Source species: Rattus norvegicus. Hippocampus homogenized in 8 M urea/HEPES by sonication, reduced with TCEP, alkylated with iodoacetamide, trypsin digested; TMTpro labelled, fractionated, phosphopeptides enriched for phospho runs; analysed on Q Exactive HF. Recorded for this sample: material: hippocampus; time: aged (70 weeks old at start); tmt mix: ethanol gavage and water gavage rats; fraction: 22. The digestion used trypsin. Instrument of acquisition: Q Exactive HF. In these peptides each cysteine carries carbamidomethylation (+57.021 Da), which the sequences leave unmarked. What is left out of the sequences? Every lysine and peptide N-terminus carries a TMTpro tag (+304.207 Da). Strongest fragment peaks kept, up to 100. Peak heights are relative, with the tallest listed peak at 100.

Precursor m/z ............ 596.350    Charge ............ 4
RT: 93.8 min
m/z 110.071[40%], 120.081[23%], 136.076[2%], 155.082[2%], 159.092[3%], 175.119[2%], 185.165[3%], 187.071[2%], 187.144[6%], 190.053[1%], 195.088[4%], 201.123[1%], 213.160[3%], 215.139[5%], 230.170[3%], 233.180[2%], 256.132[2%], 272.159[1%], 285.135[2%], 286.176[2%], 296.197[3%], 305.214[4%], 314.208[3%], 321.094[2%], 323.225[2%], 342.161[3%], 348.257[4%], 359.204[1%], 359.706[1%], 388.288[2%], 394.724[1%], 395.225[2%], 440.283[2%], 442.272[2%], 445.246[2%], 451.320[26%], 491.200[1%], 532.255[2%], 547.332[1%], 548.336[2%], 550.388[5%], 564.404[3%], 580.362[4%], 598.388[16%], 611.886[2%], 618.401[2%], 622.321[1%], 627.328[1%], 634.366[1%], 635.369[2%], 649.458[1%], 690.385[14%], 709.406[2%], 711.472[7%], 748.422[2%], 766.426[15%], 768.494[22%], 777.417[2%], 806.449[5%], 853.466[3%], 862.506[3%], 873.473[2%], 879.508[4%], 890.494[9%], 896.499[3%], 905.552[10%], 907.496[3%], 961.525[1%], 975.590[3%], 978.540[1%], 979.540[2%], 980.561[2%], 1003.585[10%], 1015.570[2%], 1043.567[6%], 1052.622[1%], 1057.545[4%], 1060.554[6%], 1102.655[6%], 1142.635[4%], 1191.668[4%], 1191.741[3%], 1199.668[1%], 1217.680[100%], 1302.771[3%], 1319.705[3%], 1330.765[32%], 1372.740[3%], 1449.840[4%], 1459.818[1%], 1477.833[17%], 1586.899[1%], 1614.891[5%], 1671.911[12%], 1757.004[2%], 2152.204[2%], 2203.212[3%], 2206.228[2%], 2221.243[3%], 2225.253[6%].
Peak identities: {"451.320": "y1 +K", "598.388": "y2 +F", "711.472": "y3 +L", "768.494": "y4 +G", "905.552": "y5 +H", "1052.622": "y6 +F", "690.385": "b3 +RND", "777.417": "b4 +S", "890.494": "b5 +I", "1003.585": "b6 +I", "1102.655": "b7 +V", "1217.680": "b8 +D", "1330.765": "b9 +I", "1477.833": "b10 +F", "1614.891": "b11 +H", "1671.911": "b12 +G", "873.473": "b5-NH3", "1199.668": "b8-H2O", "1459.818": "b10-H2O", "862.506": "a5", "975.590": "a6", "1302.771": "a9", "1449.840": "a10", "1586.899": "a11", "185.165": "internal IV-CO", "195.088": "internal HG", "201.123": "internal SI", "213.160": "internal IV", "285.135": "internal FH", "296.197": "internal SII-H2O", "314.208": "internal SII", "110.071": "H immonium", "120.081": "F immonium", "305.214": "intact tag"}
Suggested sequence: RNDSIIVDIFHGLFK 99%
Calculated monoisotopic mass: 2381.3716 Da; Backbone bonds with an ion: 12 of 14; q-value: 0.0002; Protein match: Ubiquitin carboxyl-terminal hydrolase 15 (Usp15, Q9R085); Protein's organism: Rattus norvegicus; Residues the ladder does not order: R1-D3